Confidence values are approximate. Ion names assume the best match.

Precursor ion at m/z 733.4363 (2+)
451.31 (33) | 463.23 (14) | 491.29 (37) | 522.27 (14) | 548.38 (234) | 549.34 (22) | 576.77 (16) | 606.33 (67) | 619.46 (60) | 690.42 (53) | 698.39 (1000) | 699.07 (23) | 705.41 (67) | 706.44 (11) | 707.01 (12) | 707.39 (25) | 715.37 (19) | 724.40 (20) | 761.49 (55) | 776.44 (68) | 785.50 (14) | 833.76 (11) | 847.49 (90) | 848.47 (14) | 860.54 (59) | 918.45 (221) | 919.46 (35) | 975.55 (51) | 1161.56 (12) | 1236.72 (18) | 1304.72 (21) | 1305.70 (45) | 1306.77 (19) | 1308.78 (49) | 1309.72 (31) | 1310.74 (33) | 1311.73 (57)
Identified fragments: 548.38 (y2), 918.45 (b6), 847.49 (b5), 776.44 (b4), 606.33 (b2), 705.41 (b3), 619.46 (y3), 860.54 (y6), 761.49 (y5), 690.42 (y4), 975.55 (y7), 491.29 (b1), 919.46 (b6+i), 451.31 (y1), 549.34 (y2+i), 724.40 (precursor-18^2), 848.47 (b5+i), 706.44 (b3+i)
Best hit: [+304.2071]-WDVAAAPK[+304.2071]
Est. probability: 99%
Modifications: a TMTpro tag on the N-terminus and a TMTpro tag on K8
Calculated mass: 1464.8586 Da
Mass error: -0.4 ppm
Explained intensity: 46%
Protein match: Putative sugar binding secreted protein (KY5_2940, A0A291Q8S2)
Position in protein: 309-316
Observed mass: 1464.858 Da
Order not shown by the fragments: none

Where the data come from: The sample derives from Streptomyces formicae. Sample conditions: material: whole-cell biomass; medium: SFM agar; time: 5 days growth. The protein sample was treated with trypsin for digestion. Acquisition: CID on Orbitrap Eclipse. MS2 resolution: low (0.5 m/z tolerance).